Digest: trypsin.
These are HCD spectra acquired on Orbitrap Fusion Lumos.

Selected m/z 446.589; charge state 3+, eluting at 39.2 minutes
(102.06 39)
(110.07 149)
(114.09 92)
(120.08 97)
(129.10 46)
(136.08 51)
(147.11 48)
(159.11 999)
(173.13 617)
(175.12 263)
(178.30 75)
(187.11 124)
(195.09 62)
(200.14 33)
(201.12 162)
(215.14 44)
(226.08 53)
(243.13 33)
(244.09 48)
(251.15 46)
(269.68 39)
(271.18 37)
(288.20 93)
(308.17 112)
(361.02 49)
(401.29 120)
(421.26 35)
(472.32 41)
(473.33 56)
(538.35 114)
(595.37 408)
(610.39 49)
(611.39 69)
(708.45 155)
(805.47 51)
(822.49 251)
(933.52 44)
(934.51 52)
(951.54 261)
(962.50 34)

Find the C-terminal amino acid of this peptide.
Arginine (R).

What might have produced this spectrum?
#1 SVSLENLGHLIR: near certain, 99%

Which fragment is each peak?
102.06  immonium E
110.07  immonium H
159.11  a2
173.13  SL-CO internal
175.12  y1
187.11  b2
195.09  GH internal
201.12  SL internal
215.14  LE-CO internal
226.08  EN-H2O internal
243.13  LE internal
244.09  EN internal
251.15  HL internal
269.68  y4++
271.18  y2-NH3
288.20  y2
308.17  LGH internal
401.29  y3
421.26  LGHL internal
538.35  y4
595.37  y5
708.45  y6
805.47  y7-NH3
822.49  y7
933.52  y8-H2O
934.51  y8-NH3
951.54  y8

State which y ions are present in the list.
y1, y2, y3, y4, y5, y6, y7 and y8.

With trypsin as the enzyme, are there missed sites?
None were missed.

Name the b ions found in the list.
b2.

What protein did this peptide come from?
Alpha-2-macroglobulin-like (O3P69_001001, A0AAW0UMV8), residues 949 to 960.